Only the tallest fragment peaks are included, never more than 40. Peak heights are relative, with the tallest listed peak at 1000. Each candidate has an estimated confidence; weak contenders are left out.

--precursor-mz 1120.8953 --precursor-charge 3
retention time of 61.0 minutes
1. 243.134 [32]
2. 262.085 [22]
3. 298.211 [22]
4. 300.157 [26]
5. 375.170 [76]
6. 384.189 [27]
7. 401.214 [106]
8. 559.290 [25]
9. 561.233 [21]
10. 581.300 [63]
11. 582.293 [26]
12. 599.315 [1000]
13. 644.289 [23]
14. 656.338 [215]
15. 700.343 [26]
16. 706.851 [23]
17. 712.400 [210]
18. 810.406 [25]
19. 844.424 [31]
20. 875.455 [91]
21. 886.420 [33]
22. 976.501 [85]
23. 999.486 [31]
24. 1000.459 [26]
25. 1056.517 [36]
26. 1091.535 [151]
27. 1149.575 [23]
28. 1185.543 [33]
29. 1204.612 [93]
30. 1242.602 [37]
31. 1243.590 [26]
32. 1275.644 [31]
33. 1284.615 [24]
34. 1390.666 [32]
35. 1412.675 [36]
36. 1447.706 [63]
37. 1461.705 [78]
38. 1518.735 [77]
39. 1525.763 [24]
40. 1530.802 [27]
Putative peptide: LALEGDTGELGE(cam)VAIM(ox)NLADALDTYIPTPER, probability 25%; LALEGDTGELGEVAIM(ox)NLAD(cam)ALDTYIPTPER, probability 20%
Annotated peaks, assuming the first:
1. 243.134 [32] = int. LE
2. 262.085 [22] = int. M(ox)N
3. 298.211 [22] = b3
4. 300.157 [26] = y5 2+
5. 375.170 [76] = unassigned
6. 384.189 [27] = y3-NH3
7. 401.214 [106] = y3
8. 559.290 [25] = unassigned
9. 561.233 [21] = unassigned
10. 581.300 [63] = b6-H2O
11. 582.293 [26] = y5-NH3
12. 599.315 [1000] = b6
13. 644.289 [23] = unassigned
14. 656.338 [215] = unassigned
15. 700.343 [26] = b7
16. 706.851 [23] = unassigned
17. 712.400 [210] = y6
18. 810.406 [25] = unassigned
19. 844.424 [31] = unassigned
20. 875.455 [91] = y7
21. 886.420 [33] = b9
22. 976.501 [85] = y8
23. 999.486 [31] = b10
24. 1000.459 [26] = unassigned
25. 1056.517 [36] = b11
26. 1091.535 [151] = y9
27. 1149.575 [23] = unassigned
28. 1185.543 [33] = unassigned
29. 1204.612 [93] = y10
30. 1242.602 [37] = b12
31. 1243.590 [26] = unassigned
32. 1275.644 [31] = y11
33. 1284.615 [24] = unassigned
34. 1390.666 [32] = y12
35. 1412.675 [36] = b14
36. 1447.706 [63] = unassigned
37. 1461.705 [78] = y13
38. 1518.735 [77] = unassigned
39. 1525.763 [24] = b15
40. 1530.802 [27] = unassigned

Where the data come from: The sample originates from Burkholderia sp. H5.7(2011). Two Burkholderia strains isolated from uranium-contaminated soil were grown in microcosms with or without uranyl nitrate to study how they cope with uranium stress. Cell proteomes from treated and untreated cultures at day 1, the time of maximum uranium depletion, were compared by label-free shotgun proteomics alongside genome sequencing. The sample: strain: SRS-46; genome: SAMN08567954; material: cells; treatment: untreated (no uranium); dose: 0 µM uranium; time: 1 day; medium: 4 M medium with 0.04% yeast extract. The peptides result from digestion with trypsin. MS used: Q Exactive.